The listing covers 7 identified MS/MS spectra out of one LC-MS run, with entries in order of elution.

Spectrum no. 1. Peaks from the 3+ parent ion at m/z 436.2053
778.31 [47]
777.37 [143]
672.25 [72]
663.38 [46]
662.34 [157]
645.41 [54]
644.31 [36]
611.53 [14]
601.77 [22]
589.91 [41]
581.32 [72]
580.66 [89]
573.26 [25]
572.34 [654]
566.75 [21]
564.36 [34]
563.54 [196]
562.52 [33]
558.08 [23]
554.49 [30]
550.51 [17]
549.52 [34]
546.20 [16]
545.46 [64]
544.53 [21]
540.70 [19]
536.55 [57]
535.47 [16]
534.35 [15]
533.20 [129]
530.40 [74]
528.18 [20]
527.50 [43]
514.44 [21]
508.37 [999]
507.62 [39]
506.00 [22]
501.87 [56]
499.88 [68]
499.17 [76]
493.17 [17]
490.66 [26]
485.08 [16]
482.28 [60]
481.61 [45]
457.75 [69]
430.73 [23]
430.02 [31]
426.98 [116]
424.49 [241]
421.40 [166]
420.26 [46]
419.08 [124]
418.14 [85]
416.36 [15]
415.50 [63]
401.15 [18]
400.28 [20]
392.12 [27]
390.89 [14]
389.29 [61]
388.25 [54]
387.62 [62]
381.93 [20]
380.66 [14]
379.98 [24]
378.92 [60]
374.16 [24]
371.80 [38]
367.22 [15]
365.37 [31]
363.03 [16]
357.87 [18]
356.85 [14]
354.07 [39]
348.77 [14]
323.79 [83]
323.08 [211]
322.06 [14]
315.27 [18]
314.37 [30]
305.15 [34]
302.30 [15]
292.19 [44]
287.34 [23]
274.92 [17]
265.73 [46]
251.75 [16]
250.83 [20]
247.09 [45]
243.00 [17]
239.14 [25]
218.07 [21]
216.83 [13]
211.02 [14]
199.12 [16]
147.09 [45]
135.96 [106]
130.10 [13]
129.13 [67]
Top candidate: YKTHDENNSAK
Confidence: confident, 99%
Intensity explained: 48% | Species: Staphylococcus aureus
Explained peaks: y(9)++ (508.37), y(10)++ (572.34), y(10)-H2O++ (563.54), y(6) (662.34), y(7) (777.37), y(5) (533.20), y(4) (419.08), Y immonium (135.96), b(10)++ (580.66), b(4) (530.40), b(5) (645.41), y(7) 13C (778.31), y(4) 13C (420.26), y(6) 13C (663.38), y(1) (147.09), b(2) (292.19), y(3) (305.15), y(5) 13C (534.35)

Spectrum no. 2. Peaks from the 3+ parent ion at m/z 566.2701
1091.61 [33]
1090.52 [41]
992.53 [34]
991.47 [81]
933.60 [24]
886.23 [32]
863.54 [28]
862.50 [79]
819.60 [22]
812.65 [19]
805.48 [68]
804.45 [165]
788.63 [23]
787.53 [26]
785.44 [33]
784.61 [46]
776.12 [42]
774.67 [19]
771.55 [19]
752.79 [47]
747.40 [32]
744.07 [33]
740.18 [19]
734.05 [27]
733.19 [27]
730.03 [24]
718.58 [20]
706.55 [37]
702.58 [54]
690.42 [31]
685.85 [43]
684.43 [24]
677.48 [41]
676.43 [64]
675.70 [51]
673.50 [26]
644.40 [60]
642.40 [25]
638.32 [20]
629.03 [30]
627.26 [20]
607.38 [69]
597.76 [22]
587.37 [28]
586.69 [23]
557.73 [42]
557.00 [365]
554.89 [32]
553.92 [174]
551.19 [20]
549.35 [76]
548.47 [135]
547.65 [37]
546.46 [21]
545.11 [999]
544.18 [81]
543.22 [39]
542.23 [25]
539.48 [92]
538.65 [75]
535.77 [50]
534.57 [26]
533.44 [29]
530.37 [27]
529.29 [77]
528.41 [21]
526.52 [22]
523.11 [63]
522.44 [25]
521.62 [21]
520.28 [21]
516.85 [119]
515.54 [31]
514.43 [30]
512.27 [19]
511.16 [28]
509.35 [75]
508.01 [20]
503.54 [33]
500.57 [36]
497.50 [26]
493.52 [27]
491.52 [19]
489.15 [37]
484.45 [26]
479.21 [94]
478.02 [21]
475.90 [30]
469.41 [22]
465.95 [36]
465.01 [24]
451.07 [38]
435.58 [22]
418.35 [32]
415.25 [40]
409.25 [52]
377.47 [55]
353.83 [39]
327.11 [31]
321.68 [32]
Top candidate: REENFADEVKGQM[Oxidation]K
Confidence: probable, 90%
Intensity explained: 13% | Species: Staphylococcus aureus
Explained peaks: y(4) (479.21), b(8) (991.47), b(7) (862.50), b(4) (529.29), y(5) (607.38), b(5) (676.43), b(9) (1090.52), b(3) (415.25), b(8) 13C (992.53), b(9) 13C (1091.61), b(6) (747.40), b(7) 13C (863.54), b(4) 13C (530.37)

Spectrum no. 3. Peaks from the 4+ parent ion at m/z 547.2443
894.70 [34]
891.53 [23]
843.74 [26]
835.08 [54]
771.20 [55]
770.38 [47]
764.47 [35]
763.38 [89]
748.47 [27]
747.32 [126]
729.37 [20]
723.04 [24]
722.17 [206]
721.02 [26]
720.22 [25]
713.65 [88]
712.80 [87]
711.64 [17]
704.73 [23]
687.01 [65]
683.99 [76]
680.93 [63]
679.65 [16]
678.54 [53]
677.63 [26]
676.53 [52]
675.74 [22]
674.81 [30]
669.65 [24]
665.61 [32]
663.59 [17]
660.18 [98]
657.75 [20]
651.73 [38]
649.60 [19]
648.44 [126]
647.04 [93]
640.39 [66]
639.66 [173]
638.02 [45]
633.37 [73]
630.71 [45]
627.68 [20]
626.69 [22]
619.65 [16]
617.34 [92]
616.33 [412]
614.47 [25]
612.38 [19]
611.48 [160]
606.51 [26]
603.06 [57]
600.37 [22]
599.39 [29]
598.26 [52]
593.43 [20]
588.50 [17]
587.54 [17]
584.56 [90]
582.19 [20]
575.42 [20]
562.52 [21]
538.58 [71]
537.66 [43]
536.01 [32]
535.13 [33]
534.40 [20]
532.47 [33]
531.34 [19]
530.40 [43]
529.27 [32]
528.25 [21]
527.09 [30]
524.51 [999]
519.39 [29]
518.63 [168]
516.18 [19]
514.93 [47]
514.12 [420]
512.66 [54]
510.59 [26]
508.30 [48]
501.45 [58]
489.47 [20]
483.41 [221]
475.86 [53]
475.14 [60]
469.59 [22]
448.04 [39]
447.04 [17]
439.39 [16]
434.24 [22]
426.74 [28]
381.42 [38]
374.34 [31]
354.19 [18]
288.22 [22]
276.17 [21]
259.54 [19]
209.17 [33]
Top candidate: HAYEDFKQSDAFNDHFSK
Confidence: confident, 99%
Intensity explained: 44% | Species: Staphylococcus aureus
Explained peaks: y(13)+++ (524.51), b(5) (616.33), y(8)++ or b(4)-H2O (483.41), b(10)++ (611.48), y(6) (747.32), y(11)++ (648.44), y(16)+++ (660.18), b(11)++ (647.04), b(5) 13C (617.34), y(10)++ (584.56), b(6) (763.38), y(12)++ (712.80), y(5) (633.37), y(3) (381.42), b(6) 13C (764.47), b(2) (209.17), y(6) 13C (748.47), b(7) (891.53)

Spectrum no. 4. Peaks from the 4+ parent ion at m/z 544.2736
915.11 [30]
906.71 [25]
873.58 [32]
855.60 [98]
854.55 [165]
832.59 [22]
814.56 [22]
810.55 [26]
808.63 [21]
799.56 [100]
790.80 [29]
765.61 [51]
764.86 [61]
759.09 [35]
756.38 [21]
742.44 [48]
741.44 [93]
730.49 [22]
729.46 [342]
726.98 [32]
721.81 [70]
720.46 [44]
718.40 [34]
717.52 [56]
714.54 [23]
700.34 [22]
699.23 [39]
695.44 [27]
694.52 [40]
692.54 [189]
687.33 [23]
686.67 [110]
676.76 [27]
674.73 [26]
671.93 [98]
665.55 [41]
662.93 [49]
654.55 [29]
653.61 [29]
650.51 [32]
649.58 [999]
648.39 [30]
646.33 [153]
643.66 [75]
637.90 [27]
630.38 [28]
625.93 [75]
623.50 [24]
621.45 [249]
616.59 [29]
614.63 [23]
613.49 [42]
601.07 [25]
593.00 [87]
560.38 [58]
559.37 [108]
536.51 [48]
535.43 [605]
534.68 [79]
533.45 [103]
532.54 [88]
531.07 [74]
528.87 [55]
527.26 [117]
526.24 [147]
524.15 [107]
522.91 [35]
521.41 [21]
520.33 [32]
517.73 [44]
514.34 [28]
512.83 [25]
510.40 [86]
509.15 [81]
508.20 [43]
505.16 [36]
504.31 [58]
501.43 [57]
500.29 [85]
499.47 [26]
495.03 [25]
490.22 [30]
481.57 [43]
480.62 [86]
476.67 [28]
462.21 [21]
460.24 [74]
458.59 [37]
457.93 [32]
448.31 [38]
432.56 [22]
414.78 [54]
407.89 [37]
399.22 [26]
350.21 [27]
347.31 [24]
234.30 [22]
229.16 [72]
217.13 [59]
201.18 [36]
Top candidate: RVEAVGHETFDTDASVDVVK
Confidence: confident, 99%
Intensity explained: 17% | Species: Staphylococcus aureus
Explained peaks: b(13)++ (729.46), b(11)++ (621.45), y(6) (646.33), y(5) (559.37), b(15)-H2O++ (799.56), b(12)++ (671.93), b(14)+++ (510.40), y(4) (460.24)

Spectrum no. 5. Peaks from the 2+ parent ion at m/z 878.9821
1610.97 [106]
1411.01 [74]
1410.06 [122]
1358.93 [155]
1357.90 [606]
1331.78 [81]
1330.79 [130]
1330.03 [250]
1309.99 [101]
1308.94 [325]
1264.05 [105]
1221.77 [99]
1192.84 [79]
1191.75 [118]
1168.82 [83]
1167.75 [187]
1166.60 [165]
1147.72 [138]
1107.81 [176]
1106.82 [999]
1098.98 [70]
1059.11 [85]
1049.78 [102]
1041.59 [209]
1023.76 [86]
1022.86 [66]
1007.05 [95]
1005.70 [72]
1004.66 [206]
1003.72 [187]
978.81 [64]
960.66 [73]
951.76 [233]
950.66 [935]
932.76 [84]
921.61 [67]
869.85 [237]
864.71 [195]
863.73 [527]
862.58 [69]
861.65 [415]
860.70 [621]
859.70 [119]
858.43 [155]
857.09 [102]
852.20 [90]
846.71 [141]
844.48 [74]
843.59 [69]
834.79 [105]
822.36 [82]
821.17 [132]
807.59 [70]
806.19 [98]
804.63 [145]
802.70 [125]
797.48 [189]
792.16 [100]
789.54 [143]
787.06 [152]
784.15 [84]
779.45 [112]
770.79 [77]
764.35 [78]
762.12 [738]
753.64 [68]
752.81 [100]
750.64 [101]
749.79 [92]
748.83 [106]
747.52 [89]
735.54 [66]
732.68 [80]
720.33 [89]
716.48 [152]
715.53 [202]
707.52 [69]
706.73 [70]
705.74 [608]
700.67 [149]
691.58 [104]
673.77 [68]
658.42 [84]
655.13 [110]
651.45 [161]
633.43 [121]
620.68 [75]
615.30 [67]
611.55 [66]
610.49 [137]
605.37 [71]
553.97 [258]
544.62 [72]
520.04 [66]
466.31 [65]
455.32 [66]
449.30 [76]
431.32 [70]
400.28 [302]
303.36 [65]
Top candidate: YALTSDGVSPRPIPGVK
Confidence: confident, 99%
Intensity explained: 49% | Species: Staphylococcus aureus
Explained peaks: y(11) (1106.82), y(9) (950.66), y(15)++ (762.12), y(14)++ (705.74), b(13) (1357.90), y(8) (863.73), y(13) (1308.94), y(4) (400.28), y(11)++ (553.97), y(9) 13C (951.76), y(8) 13C (864.71), y(11) 13C (1107.81), b(6) (651.45), b(13) 13C (1358.93), b(8)-H2O (789.54), y(8)-NH3 (846.71), b(11) (1147.72), y(6) (610.49), y(14) (1410.06), b(6)-H2O (633.43), y(13)++ (655.13), b(16) (1610.97), y(10) (1049.78), y(13) 13C (1309.99), y(12) (1221.77), y(9)-H2O (932.76), b(4) (449.30), y(14) 13C (1411.01), b(8) (807.59), b(4)-H2O (431.32), y(3) (303.36)

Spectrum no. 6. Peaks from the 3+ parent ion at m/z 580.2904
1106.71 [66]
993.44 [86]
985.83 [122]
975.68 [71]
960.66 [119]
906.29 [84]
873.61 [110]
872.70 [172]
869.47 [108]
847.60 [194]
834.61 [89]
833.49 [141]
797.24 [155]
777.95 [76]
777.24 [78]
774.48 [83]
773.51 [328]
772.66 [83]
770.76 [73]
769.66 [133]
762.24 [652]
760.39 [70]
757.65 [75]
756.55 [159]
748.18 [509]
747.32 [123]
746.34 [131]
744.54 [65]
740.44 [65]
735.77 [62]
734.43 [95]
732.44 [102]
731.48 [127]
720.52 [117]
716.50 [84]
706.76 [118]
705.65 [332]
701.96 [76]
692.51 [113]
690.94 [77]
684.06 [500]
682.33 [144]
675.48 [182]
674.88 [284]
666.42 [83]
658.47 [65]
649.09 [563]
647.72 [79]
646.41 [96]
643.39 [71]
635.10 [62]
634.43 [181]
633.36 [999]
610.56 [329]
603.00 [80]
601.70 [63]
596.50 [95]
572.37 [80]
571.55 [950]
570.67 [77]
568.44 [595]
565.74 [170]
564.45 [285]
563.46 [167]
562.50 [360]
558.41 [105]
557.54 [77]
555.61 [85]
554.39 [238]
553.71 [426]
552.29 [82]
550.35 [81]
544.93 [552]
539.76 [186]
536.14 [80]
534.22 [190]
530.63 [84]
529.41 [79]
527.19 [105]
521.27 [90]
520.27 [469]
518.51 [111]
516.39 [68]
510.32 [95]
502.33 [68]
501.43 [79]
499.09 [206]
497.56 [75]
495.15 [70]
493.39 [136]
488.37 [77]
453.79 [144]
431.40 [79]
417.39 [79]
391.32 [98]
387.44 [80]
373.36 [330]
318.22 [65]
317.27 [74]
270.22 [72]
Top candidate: KMIPSYGESLIEDEK
Confidence: confident, 99%
Intensity explained: 34% | Species: Staphylococcus aureus
Explained peaks: y(5) (633.36), b(10)-H2O++ (544.93), y(12)++ (684.06), y(4) (520.27), b(10)++ (553.71), b(3) (373.36), b(11)++ (610.56), b(12)++ or y(12)-H2O++ (674.88), y(5) 13C (634.43), b(14)++ or y(14)-H2O++ (797.24), b(8)++ (453.79), y(7) (833.49), y(6) (746.34), b(6) (720.52), y(3) (391.32), y(9)++ (510.32), y(4) 13C (521.27), y(7) 13C (834.61), b(9) (993.44), b(8) (906.29), y(7)++ (417.39), b(5) (557.54), b(9)++ (497.56), y(5)++ (317.27), b(10) (1106.71), y(13)++ (740.44)

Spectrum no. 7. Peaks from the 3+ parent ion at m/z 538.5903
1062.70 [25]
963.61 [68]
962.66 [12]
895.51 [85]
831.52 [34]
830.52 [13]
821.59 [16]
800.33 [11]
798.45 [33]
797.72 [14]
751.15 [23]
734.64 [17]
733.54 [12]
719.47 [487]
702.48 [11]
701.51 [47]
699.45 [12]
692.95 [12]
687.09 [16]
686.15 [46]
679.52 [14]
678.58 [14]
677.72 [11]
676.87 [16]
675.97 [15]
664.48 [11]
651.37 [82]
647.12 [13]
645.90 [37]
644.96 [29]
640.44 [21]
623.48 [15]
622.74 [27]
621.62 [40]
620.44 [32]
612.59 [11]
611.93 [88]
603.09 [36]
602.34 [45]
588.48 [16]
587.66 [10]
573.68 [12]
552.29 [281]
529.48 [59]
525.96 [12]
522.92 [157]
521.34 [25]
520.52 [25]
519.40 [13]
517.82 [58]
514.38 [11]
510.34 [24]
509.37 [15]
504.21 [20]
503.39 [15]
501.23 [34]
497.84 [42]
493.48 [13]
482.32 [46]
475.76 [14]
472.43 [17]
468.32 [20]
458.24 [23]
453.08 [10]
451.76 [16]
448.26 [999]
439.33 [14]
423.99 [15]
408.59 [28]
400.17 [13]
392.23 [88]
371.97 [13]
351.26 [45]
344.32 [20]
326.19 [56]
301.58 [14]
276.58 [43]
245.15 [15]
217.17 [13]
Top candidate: KDQFTVPFVC[Carbamidomethyl]GC[Carbamidomethyl]R
Confidence: confident, 99%
Intensity explained: 71% | Species: Staphylococcus aureus
Explained peaks: y(7)++ (448.26), b(6) (719.47), y(4) (552.29), b(9)-H2O++ (522.92), y(3) (392.23), b(10)++ (611.93), y(7) (895.51), y(5) (651.37), b(8) (963.61), y(5)++ (326.19), b(6)-H2O (701.51), y(11)++ (686.15), b(8)++ (482.32), b(6)-H2O++ (351.26), b(5)-H2O (602.34), y(8)++ (497.84), b(5) (620.44), b(9) (1062.70), b(11)++ (640.44), a(3) (344.32), b(6)-H2O 13C (702.48)

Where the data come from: Sample origin: Staphylococcus aureus subsp. aureus str. Newman. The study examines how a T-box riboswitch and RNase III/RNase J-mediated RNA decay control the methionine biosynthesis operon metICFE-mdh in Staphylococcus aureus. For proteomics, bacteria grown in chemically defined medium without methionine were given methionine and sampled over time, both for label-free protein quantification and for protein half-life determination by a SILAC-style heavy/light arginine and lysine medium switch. Protein digestion was performed with trypsin. Method used for fragmentation: CID. Fragment m/z values are accurate only to about 0.5.